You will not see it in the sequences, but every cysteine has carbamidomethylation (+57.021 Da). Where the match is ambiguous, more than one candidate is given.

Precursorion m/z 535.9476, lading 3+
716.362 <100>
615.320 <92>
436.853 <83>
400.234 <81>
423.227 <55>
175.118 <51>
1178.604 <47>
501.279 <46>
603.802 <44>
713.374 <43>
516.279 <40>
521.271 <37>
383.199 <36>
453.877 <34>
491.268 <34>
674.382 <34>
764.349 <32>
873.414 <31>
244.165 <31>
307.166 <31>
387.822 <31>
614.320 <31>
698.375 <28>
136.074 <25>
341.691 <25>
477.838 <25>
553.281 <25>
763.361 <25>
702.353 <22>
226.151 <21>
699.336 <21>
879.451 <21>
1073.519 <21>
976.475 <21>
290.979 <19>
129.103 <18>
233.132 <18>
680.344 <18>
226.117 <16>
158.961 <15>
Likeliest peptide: YGRRPPYTNTPQR
Certainty: 99%
Not ruled out: none
Modified residues: none; Chemical formula: C70H108N24O20; Monoisotopic mass: 1604.8172 Da; Precursor error: +2.4 ppm; Backbone bonds with an ion: 7 of 12; Precursor neutral mass: 1604.821 Da; Order taken from the database: Y1-R4, P6-Y7, P11-Q12
Assignments: y_1 at 175.118, y_3 at 400.234, y_4 at 501.279, y_5 at 615.320, y_6 at 716.362, y_8 at 976.475, y_9 at 1073.519, b_9 2+ at 553.281, b_10 2+ at 603.802, y_3-NH3 at 383.199, y_6-NH3 at 699.336, y_12-NH3 2+ at 713.374, b_5-NH3 2+ at 307.166, internal PQ at 226.117, Y immonium at 136.074

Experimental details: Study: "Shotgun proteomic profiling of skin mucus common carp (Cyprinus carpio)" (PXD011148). The analysed material came from Cyprinus carpio. Sample details: material: skin mucus; treatment: Ichthyophthirius multifiliis exposure by cohabitation; time: 9 days post-exposure; group: exposed 9 days. Cleaved with trypsin. MS used: TripleTOF 5600.